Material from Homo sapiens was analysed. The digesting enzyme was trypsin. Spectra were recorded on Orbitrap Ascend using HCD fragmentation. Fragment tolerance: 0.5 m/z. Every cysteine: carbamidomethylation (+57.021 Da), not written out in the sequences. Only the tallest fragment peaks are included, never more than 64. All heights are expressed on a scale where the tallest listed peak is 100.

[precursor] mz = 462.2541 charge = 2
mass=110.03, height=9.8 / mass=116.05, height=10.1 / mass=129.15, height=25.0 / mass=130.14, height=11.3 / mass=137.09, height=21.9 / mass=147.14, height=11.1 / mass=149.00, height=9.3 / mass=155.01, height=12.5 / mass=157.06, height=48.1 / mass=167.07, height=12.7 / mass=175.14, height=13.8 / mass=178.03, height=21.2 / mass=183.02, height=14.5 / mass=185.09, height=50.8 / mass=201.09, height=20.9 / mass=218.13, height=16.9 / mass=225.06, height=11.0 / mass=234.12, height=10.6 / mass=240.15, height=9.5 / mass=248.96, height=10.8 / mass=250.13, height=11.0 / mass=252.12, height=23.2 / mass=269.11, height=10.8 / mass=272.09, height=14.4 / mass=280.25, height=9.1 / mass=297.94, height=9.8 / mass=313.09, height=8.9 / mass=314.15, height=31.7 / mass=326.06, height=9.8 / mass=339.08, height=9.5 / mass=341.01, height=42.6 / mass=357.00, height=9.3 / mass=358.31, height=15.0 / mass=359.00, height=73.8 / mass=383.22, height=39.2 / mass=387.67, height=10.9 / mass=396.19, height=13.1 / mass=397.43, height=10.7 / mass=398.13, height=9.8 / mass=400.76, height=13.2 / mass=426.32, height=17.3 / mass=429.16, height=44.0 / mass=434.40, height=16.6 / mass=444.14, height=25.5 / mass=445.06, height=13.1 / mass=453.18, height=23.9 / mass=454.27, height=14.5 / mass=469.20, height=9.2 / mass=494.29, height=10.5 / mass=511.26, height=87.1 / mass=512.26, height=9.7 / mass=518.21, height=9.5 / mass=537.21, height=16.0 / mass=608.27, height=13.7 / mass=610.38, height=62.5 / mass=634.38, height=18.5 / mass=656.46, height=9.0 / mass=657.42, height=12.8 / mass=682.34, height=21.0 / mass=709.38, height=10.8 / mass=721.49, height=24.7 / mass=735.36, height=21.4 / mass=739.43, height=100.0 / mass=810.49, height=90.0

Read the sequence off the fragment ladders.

Taking the precursor at m/z 462.2541 with its charge of 2+, we get a neutral mass of 922.494 Da.

From a start of water plus a proton (19.018), the y ions read from the C-terminal end:
y(n) 155.01: +135.99 = residues not identified by this step
y(n) 269.11: +114.10 = N
y(n) 326.06: +56.95 = G
y(n) 383.22: +57.16 = G
y(n) 454.27: +71.05 = A
y(n) 511.26: +56.99 = G
y(n) 610.38: +99.12 = V
y(n) 739.43: +129.05 = E
y(n) 810.49: +71.06 = A
From the last y ion to the whole peptide (MH+): 113.01 = L/I

b series from the N-terminal end, starting value H+ (1.007):
b2 185.09: +184.08 = tentatively A + L/I, or P + S, order unknown
b3 314.15: +129.06 = E

Reading, N- to C-terminus: LAEVGAGGN[gap 135.99] (unresolved stretches are given as masses). L is written for L/I.

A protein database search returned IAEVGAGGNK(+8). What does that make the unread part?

135.99 = K(+8) (calculated 136.109)
Its calculated mass is 922.496 Da, and the precursor gives 922.494.

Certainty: high
Peaks accounted for: 155.01 (y1 +K(+8)); 269.11 (y2 +N); 326.06 (y3 +G); 383.22 (y4 +G); 454.27 (y5 +A); 511.26 (y6 +G); 610.38 (y7 +V); 739.43 (y8 +E); 810.49 (y9 +A); 185.09 (b2 +IA); 314.15 (b3 +E); 137.09 (y1-H2O); 252.12 (y2-NH3); 494.29 (y6-NH3); 167.07 (b2-H2O); 157.06 (a2); 453.18 (parent-H2O²⁺); 512.26 (y6 iso1)